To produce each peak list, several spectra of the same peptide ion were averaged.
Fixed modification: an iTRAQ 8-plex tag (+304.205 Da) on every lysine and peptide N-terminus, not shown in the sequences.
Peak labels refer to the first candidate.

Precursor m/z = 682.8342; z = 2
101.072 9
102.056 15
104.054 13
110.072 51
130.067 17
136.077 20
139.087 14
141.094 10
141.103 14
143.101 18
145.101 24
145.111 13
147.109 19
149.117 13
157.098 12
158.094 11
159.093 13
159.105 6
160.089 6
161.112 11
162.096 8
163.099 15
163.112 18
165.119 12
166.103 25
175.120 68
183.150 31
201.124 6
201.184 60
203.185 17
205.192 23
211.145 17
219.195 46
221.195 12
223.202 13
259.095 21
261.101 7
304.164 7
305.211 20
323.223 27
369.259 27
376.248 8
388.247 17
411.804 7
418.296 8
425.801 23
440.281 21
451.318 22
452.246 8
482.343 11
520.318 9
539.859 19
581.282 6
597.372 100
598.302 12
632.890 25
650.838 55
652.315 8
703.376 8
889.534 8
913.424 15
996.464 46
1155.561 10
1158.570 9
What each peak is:
ion	m/z
Imm-E	102.056
Imm-M	104.054
y1-NH3	158.094
Imm-W	159.093
y1	175.120
y2	304.164
intact tag	305.211
b1	452.246
y4	598.302
precursor-CH4SO²⁺	650.838
b3-CH4SO	703.376
y6	913.424
Candidate sequences:
#1 M[Oxidation]WEFFER (90%)
Theoretical neutral mass: 1363.6538 Da; Matched intensity: 20%; Cleavages seen: 4 of 6

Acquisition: organism=Escherichia coli. The fragmentation method was HCD.